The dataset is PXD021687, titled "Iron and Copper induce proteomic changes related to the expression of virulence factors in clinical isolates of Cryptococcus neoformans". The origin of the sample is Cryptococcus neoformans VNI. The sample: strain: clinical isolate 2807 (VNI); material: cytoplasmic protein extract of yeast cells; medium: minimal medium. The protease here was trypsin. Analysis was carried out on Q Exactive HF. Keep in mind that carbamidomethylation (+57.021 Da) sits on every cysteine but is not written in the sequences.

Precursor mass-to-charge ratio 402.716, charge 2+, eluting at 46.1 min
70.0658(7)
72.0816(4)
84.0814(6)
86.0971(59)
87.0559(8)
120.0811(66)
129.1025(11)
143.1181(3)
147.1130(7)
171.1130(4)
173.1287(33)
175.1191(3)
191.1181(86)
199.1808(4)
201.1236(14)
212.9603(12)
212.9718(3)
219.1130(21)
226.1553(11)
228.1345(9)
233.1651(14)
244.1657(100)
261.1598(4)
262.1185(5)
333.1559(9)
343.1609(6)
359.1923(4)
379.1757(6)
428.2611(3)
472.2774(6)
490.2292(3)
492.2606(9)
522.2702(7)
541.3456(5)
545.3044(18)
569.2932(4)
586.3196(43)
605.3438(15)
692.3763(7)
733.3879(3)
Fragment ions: 70.0658 Imm-P | 84.0814 Imm-K-NH3 | 86.0971 Imm-L/I | 87.0559 Imm-N | 120.0811 Imm-F | 129.1025 y(1)-H2O | 147.1130 y(1) | 191.1181 a(2) | 219.1130 b(2) | 226.1553 y(2)-H2O | 228.1345 internal-NL | 244.1657 y(2) | 262.1185 internal-FN | 333.1559 b(3) | 343.1609 internal-NLD | 359.1923 y(3) | 472.2774 y(4) | 490.2292 internal-FNLD | 569.2932 y(5)-NH3 | 586.3196 y(5) | 733.3879 y(6)
Best match: AFNLDPK
Conf.: secure
Alternative assignments: none in contention
Mods: none; Theoretical neutral mass: 803.4178 Da; Bonds covered: 6 of 6; From protein: Serine hydroxymethyltransferase (CNAG_04601, J9VY95); Position in protein: 118-124